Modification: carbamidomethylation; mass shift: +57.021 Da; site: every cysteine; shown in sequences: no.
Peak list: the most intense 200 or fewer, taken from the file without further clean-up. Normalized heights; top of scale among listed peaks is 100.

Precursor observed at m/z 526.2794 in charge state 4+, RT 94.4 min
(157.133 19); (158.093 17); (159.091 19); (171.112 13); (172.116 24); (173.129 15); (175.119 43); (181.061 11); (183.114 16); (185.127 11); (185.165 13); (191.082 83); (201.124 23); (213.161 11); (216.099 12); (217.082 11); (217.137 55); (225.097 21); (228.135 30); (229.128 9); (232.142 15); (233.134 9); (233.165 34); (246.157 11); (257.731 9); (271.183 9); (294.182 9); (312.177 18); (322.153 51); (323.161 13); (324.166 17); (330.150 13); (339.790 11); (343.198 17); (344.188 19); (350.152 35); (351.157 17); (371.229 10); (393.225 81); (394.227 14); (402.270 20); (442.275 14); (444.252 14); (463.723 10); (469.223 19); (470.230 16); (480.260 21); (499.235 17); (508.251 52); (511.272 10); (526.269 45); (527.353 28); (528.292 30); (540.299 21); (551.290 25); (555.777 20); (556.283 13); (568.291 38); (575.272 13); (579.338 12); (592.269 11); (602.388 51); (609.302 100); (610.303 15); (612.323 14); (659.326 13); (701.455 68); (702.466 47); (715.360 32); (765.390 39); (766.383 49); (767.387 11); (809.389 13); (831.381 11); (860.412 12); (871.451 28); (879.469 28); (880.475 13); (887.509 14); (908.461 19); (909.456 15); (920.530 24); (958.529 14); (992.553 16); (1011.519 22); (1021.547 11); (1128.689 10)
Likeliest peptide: IATAHFFGQHILSQASAFR, 0.90
Modified residues: none
Theoretical neutral mass: 2101.0857 Da
Precursor mass error: +1.3 ppm
Share of listed intensity explained: 20%
Observed mass: 2101.088 Da
Order taken from the database: I1-A2, T3-H10, S13-Q14, A17-F18
Marked peaks: 157.13: a2; 158.09: y1-NH3; 175.12: y1; 185.13: b2; 393.23: y3; 394.23: y3 isotope; 480.26: y4; 551.29: y5; 555.78: b10++; 556.28: b10++ isotope; 612.32: b11++; 766.38: y7; 767.39: y7 isotope; 879.47: y8; 880.48: y8 isotope; 992.55: y9

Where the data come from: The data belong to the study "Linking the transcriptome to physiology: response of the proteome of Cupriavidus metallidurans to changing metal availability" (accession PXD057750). The sample comes from Cupriavidus metallidurans CH34. Conditions of this sample: medium: Tris-buffered mineral salt medium with sodium gluconate. Proteolytic enzyme: trypsin. Fragmentation: HCD; instrument: Orbitrap Exploris 480.